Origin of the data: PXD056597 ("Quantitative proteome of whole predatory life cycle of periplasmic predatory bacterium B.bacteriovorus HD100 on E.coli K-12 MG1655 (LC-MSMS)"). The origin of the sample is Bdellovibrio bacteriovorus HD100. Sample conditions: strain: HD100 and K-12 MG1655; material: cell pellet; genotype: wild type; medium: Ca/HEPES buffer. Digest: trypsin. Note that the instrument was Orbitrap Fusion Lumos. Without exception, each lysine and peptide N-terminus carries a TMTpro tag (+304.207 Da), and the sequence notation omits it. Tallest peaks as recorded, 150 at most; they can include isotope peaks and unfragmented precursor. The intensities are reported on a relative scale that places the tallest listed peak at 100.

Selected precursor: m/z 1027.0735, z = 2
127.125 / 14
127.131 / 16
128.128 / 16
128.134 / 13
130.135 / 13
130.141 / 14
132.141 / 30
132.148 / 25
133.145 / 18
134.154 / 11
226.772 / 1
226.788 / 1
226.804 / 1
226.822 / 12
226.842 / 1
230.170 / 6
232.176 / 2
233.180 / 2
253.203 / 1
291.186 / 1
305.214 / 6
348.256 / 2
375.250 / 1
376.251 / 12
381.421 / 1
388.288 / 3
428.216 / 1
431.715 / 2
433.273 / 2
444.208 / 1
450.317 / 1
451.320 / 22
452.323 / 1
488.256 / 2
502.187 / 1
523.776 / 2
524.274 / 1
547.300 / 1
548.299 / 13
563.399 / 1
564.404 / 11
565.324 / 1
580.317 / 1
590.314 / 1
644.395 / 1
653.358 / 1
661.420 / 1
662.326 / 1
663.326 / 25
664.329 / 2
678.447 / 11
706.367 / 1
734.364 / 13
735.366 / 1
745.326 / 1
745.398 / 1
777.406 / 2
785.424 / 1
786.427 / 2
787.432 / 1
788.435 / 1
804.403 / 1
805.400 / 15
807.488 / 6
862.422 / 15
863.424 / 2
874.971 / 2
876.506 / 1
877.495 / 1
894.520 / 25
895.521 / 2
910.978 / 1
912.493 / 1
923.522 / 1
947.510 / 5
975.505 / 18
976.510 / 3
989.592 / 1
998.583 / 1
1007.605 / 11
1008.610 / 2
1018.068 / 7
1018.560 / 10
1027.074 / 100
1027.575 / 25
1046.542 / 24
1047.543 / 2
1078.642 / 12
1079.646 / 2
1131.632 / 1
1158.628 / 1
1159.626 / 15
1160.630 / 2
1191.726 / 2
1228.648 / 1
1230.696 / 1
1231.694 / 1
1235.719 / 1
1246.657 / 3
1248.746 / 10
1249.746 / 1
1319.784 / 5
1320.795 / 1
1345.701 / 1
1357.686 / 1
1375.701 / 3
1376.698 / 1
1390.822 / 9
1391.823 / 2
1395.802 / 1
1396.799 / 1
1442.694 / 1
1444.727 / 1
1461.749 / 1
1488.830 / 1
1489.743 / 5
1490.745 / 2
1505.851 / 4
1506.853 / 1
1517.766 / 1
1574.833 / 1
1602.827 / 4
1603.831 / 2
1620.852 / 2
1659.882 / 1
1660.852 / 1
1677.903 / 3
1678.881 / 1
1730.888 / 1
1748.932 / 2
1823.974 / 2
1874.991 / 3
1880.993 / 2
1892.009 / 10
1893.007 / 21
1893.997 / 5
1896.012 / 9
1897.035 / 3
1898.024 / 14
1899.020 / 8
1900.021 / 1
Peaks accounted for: reporter = 127.13; reporter = 127.13; reporter = 128.13; reporter = 128.13; reporter = 130.14; reporter = 130.14; reporter = 132.14; reporter = 132.15; reporter = 133.15; reporter = 134.15; tag ion = 305.21; a(1) = 348.26; b(1) = 376.25; b(2) = 433.27; ISEN internal = 444.21; y(1) = 451.32; y(1) M+1 = 452.32; b(3) = 548.30; y(2) = 564.40; y(3)-NH3 = 661.42; b(4) = 663.33; b(4) M+1 = 664.33; y(3) = 678.45; a(5) = 706.37; b(5) = 734.36; b(5) M+1 = 735.37; a(6) = 777.41; b(6) = 805.40; y(4) = 807.49; b(7) = 862.42; b(7) M+1 = 863.42; y(5)-H2O = 876.51; y(5)-NH3 = 877.50; y(5) = 894.52; y(5) M+1 = 895.52; a(8) = 947.51; b(8) = 975.51; b(8) M+1 = 976.51; y(6)-H2O = 989.59; y(6) = 1007.61; y(6) M+1 = 1008.61; p-H2O^2+ = 1018.07; p-NH3^2+ = 1018.56; p^2+ = 1027.07; p^2+ M+1 = 1027.58; b(9) = 1046.54; b(9) M+1 = 1047.54; y(7) = 1078.64; y(7) M+1 = 1079.65; a(10) = 1131.63; b(10) = 1159.63; b(10) M+1 = 1160.63; y(8) = 1191.73; b(11)-H2O = 1228.65; b(11) = 1246.66; y(9) = 1248.75; y(9) M+1 = 1249.75; y(10) = 1319.78; y(10) M+1 = 1320.80; b(12)-H2O = 1357.69; b(12) = 1375.70; b(12) M+1 = 1376.70; y(11) = 1390.82; y(11) M+1 = 1391.82; a(13) = 1461.75; y(12)-NH3 = 1488.83; b(13) = 1489.74; b(13) M+1 = 1490.75; y(12) = 1505.85; y(12) M+1 = 1506.85; a(14) = 1574.83; b(14) = 1602.83; b(14) M+1 = 1603.83; y(14)-H2O = 1659.88; y(14) = 1677.90
ID: AGDDAAGLAISENLK (confident, 99%)
Elemental formula: C76[13C]14H151N19[15N]4O30
Calculated monoisotopic mass: 2052.1348 Da
Share of listed intensity explained: 82%
Cleavages seen: 14 of 14
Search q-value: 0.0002
Protein's organism: Bdellovibrio bacteriovorus
Order not shown by the fragments: none